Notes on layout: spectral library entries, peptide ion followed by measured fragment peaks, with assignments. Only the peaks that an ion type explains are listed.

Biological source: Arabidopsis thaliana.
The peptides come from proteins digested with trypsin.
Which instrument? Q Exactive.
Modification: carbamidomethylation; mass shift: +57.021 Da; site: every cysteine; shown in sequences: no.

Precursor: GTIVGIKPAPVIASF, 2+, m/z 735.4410
1217.761,13(b13+) 1146.724,22(b12+) 1099.644,11(y11+) 1033.639,100(b11+) 929.539,5(y9+) 837.526,12(b9+) 541.336,9(b6+) 523.326,6(b6-H2O+)
517.321,6(b11++) 513.340,4(a6+) 467.789,16(b10++) 428.257,8(b5+)
How sure: 0.99